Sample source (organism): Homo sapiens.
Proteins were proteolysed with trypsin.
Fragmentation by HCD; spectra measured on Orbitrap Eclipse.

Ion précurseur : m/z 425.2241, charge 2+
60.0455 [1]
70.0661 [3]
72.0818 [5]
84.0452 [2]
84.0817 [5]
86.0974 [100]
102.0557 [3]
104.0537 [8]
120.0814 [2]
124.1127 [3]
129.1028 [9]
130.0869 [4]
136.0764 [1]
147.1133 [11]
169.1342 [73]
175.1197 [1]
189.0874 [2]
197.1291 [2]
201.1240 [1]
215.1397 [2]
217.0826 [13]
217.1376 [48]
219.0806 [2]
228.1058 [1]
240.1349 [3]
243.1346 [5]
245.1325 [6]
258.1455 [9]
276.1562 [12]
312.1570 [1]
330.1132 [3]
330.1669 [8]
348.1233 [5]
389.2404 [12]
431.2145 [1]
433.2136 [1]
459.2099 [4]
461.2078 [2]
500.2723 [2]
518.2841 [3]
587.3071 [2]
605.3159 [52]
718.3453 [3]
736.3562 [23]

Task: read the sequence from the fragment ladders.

The precursor appears at m/z 425.2241 with charge 2+; its neutral mass is 848.434 Da.

The y series goes from the C-terminus, and its starting value is water plus a proton (19.018):
y1 147.1133: +128.0955 = K
y2 276.1562: +129.0429 = E
y3 389.2404: +113.0842 = L/I
y4 518.2841: +129.0437 = E
y5 605.3159: +87.0318 = S
y6 736.3562: +131.0403 = M
How far from the last y ion to MH+? 113.08 = L/I

b fragments, read from the N-terminus, starting with one proton (1.007):
b2 245.1325: +244.1252 = tentatively F + P, or L/I + M, order unknown
b4 461.2078: +216.0753 = tentatively D + T, or E + S, order unknown
Delta mass, final b ion to full peptide (MH+ minus water): 370.22 = a gap of unknown composition

Peptide: LMSELEK | calculated mass: 848.431 Da. Caveat: nothing in these steps tells L from I.

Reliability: 99%
Labelled peaks: 86.0974 (immonium L/I), 605.3159 (y5), 217.1376 (a2), 736.3562 (y6), 217.0826 (int(SE)), 276.1562 (y2), 389.2404 (y3), 147.1133 (y1), 129.1028 (y1-H2O), 258.1455 (y2-H2O), 104.0537 (immonium M), 330.1669 (int(SEL)), 245.1325 (b2), 243.1346 (int(EL)), 84.0817 (immonium K-NH3), 348.1233 (int(MSE)), 130.0869 (y1-NH3), 459.2099 (int(SELE)), 330.1132 (int(MSE-H2O)), 718.3453 (y6-H2O), 518.2841 (y4), 102.0557 (immonium E), 189.0874 (int(SE-CO)), 215.1397 (int(EL-CO)), 500.2723 (y4-H2O), 84.0452 (immonium E-H2O), 219.0806 (int(MS)), 461.2078 (b4), 587.3071 (y5-H2O), 312.1570 (int(SEL-H2O)), 60.0455 (immonium S), 433.2136 (a4)